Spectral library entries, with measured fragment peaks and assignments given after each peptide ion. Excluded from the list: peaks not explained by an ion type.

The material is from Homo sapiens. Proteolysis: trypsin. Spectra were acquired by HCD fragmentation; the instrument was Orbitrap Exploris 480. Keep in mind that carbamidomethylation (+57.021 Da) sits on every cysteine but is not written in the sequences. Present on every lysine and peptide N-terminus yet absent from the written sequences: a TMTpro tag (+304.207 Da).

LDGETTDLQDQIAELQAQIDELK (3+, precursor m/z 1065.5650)
(185.128, 5) = int. IA
(200.103, 7) = int. QA
(201.087, 9) = int. AE
(214.155, 5) = int. LQ-CO
(217.081, 5) = int. TD
(227.066, 8) = int. DE-H2O
(229.118, 5) = int. DL
(242.150, 30) = int. LQ
(244.092, 30) = int. QD
(245.077, 5) = int. DE
(305.215, 14) = whole tag
(313.187, 9) = int. QIA
(314.171, 9) = int. IAE
(318.129, 4) = int. TTD
(328.161, 9) = int. QAQ
(357.177, 15) = int. DLQ
(372.151, 20) = int. QDQ
(418.298, 18) = b1
(428.214, 5) = int. DQIA
(442.229, 8) = int. QIAE
(451.319, 88) = y1
(472.203, 4) = int. DLQD
(485.235, 5) = int. LQDQ
(533.325, 17) = b2
(564.403, 36) = y2
(675.436, 8) = y3-H2O
(693.446, 32) = y3
(719.388, 44) = b4
(790.460, 4) = y4-H2O
(802.425, 5) = b5-H2O
(808.471, 83) = y4
(820.437, 26) = b5
(903.474, 8) = b6-H2O
(921.482, 31) = b6
(921.557, 44) = y5
(1018.502, 7) = b7-H2O
(1031.601, 5) = y6-H2O
(1032.587, 13) = y6-NH3
(1036.510, 100) = b7
(1049.616, 35) = y6
(1120.653, 44) = y7
(1149.593, 76) = b8
(1230.695, 7) = y8-H2O
(1231.692, 9) = y8-NH3
(1248.714, 19) = y8
(1277.653, 35) = b9
(1361.806, 8) = y9
(1392.679, 34) = b10
(1490.833, 6) = y10
(1492.745, 5) = a11
(1520.740, 23) = b11
(1561.868, 12) = y11
(1633.821, 13) = b12
(1704.863, 5) = b13
(1833.900, 7) = b14
Assignment confidence: 0.99

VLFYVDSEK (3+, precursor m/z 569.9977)
(120.081, 22) = imm F
(136.076, 100) = imm Y
(215.103, 2) = int. VD
(235.144, 6) = int. YV-CO
(263.139, 3) = int. YV
(281.679, 5) = y2-H2O²⁺
(305.214, 8) = whole tag
(376.286, 9) = a1
(378.165, 3) = int. YVD
(404.282, 24) = b1
(451.319, 40) = y1
(517.366, 50) = b2
(562.351, 3) = y2-H2O
(580.361, 15) = y2
(636.441, 13) = a3
(664.434, 88) = b3
(667.393, 18) = y3
(764.409, 9) = y4-H2O
(782.420, 19) = y4
(799.502, 8) = a4
(827.497, 31) = b4
(881.490, 5) = y5
(1041.589, 2) = b6
Assignment confidence: 0.99

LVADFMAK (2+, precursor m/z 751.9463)
(120.081, 27) = imm F
(286.139, 4) = int. VAD
(305.214, 59) = whole tag
(390.303, 35) = a1
(418.298, 100) = b1
(451.319, 79) = y1
(489.372, 5) = a2
(517.366, 56) = b2
(522.356, 39) = y2
(560.409, 4) = a3
(588.403, 20) = b3
(653.397, 24) = y3
(703.430, 87) = b4
(800.464, 50) = y4
(822.505, 10) = a5
(850.497, 45) = b5
(915.491, 20) = y5
(953.546, 7) = a6
(981.538, 42) = b6
(986.530, 34) = y6
(1052.575, 25) = b7
(1085.596, 29) = y7
Assignment confidence: 0.99